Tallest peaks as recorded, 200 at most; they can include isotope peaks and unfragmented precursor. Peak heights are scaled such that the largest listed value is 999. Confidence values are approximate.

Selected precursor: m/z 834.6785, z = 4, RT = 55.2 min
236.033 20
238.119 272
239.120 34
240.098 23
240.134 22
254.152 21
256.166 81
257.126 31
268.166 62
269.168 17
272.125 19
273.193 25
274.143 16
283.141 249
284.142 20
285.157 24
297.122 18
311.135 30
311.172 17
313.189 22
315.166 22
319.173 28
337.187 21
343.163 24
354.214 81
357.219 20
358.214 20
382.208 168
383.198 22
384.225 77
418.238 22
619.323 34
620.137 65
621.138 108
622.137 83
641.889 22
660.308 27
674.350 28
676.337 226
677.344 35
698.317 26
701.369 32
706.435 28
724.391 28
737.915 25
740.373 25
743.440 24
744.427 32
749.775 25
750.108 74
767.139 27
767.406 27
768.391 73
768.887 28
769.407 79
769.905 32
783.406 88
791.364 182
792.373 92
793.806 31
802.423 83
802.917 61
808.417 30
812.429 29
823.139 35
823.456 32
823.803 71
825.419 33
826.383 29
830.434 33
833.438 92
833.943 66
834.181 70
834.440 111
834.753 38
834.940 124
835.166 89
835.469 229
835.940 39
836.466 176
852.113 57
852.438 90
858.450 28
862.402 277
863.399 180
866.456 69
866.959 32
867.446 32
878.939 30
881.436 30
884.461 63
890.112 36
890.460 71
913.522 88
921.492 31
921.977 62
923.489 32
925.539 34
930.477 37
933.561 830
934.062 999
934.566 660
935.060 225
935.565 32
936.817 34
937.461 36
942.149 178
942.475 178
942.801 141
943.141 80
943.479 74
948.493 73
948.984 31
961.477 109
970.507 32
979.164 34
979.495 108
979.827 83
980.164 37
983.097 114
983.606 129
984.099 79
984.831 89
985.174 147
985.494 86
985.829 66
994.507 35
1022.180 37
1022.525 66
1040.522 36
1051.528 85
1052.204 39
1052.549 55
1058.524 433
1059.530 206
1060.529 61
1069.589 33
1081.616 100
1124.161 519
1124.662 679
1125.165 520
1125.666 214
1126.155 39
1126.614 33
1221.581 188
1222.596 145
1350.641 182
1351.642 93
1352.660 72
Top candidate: ALAQQGVDISRIVTQGYGKEYPVADNGSVSGR
Confidence: 0.90
Molecular formula: C143H231N43O49 | Mass error: -1.7 ppm | Explained intensity: 22% | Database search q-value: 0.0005 | Residues the ladder does not order: A1-A3, G6-V7, I9-K19, N26-S28, S30-R32
Explained peaks:
b3	256.166
int PVA	268.166
int PVA isotope	269.168
int GVD	272.125
int QGV	285.157
int LAQ	313.189
int GKE	315.166
y3	319.173
b4	384.225
y4	418.238
y7	676.337
y7 isotope	677.344
b8	783.406
y8	791.364
y8 isotope	792.373
precursor-NH3 4+	830.434
y9	862.402
y9 isotope	863.399
y25 3+	890.112
y27 3+	942.149
y10	961.477
y28 3+	984.831
y28 3+ isotope	985.174
y11-H2O	1040.522
y11	1058.524
y11 isotope	1059.530
y11 2nd isotope	1060.529
y12	1221.581
y13	1350.641
y13 isotope	1351.642

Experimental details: Digestion protease: trypsin. Acquisition: HCD on Q Exactive HF.